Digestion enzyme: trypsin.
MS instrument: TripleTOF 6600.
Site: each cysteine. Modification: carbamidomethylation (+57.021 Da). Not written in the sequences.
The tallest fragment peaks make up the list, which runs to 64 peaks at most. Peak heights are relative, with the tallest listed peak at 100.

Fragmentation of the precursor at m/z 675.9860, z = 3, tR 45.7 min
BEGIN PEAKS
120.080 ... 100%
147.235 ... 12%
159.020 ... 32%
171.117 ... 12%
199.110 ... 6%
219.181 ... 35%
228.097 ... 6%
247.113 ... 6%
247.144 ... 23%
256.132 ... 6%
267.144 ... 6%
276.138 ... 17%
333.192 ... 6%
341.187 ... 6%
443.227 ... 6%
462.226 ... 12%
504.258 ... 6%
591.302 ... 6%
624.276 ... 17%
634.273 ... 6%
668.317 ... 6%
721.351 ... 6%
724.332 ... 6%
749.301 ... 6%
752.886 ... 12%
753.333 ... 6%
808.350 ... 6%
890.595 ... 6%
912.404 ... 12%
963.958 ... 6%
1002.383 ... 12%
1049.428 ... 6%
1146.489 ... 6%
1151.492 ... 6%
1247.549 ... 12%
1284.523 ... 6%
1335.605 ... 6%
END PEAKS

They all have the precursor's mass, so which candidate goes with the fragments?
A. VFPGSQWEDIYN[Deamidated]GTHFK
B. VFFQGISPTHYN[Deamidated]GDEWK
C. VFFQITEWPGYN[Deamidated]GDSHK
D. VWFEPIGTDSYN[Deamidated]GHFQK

Chosen: B (VFFQGISPTHYN[Deamidated]GDEWK). Compare the matched b and y ions: 2 for A, 11 for B, 2 for C and 1 for D.

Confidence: 98%
Peak annotations: {"333.192": "y2", "462.226": "y3", "634.273": "y5", "749.301": "y6", "912.404": "y7", "1049.428": "y8", "1247.549": "y10", "624.276": "y10^2", "724.332": "y12^2", "963.958": "y16^2", "247.144": "b2", "808.350": "y14-NH3^2", "504.258": "b4-H2O", "199.110": "internal-PT", "276.138": "internal-FQ", "120.080": "Imm-F"}